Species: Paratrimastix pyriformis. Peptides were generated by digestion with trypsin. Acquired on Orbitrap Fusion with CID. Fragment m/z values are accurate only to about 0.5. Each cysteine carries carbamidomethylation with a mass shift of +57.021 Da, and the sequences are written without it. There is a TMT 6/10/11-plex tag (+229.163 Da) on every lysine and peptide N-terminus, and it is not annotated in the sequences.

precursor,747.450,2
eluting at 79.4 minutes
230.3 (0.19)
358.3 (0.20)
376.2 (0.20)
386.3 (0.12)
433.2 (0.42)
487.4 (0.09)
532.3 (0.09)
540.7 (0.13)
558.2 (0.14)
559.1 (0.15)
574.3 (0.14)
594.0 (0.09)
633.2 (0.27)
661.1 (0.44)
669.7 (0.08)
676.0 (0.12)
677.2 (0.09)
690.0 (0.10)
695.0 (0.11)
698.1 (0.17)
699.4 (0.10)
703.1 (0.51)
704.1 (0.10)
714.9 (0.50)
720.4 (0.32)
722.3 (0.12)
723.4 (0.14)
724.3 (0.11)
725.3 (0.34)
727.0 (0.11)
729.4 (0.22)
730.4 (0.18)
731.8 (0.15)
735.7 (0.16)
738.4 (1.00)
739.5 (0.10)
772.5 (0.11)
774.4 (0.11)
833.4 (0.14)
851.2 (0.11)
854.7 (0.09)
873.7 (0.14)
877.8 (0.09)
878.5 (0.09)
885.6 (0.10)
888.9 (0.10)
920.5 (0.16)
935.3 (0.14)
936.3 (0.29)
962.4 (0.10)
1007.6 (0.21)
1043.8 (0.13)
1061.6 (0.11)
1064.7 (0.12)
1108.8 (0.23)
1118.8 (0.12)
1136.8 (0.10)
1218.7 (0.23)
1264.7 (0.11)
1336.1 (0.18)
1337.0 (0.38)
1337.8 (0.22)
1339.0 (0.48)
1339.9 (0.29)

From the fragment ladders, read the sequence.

Precursor: m/z 747.450; charge: 2+; neutral mass: 1492.885 Da.

y ladder, starting at 19.018 for water plus a proton, read from the C-terminus:
y1 376.2: +357.2 = K(+229.16)
y2 433.2: +57.0 = G
y3 532.3: +99.1 = V
y4 633.2: +100.9 = T
y5 720.4: +87.2 = S
y6 833.4: +113.0 = L/I
y7 920.5: +87.1 = S
y8 1007.6: +87.1 = S
y9 1108.8: +101.2 = T
Mass difference, last y ion to MH+: 385.1 = a gap, perhaps R, or G + V, after taking off the terminal +229.16

b ladder, read from the N-terminal end, beginning with a proton (1.007):
b(n) 386.3: +385.3 = a gap, perhaps R, or G + V, after taking off the terminal +229.16
b(n) 487.4: +101.1 = T
b(n) 574.3: +86.9 = S
b(n) 661.1: +86.8 = S
b(n) 774.4: +113.3 = L/I
b(n) 962.4: +188.0 = a gap, perhaps G + M, or S + T
b(n) 1061.6: +99.2 = V
Gap from the last b ion to MH+ - H2O: 414.3 = a gap, perhaps G + K(+229.16)

Reading, N- to C-terminus: {385.3}TSSLSTVGK (unresolved stretches are given as masses). Each L may be isoleucine.

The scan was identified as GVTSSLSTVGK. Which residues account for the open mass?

385.3 = (tmt)-GV (calculated 385.253)
Whole peptide: calculated 1492.887 Da, measured 1492.885.

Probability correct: 99%
Ions assigned:
m/z 376.2: y1
m/z 433.2: y2
m/z 532.3: y3
m/z 633.2: y4
m/z 720.4: y5
m/z 833.4: y6
m/z 920.5: y7
m/z 1007.6: y8
m/z 1108.8: y9
m/z 386.3: b2
m/z 487.4: b3
m/z 574.3: b4
m/z 661.1: b5
m/z 774.4: b6
m/z 962.4: b8
m/z 1061.6: b9
m/z 358.3: a2 or y1-H2O
m/z 738.4: precursor-H2O^2+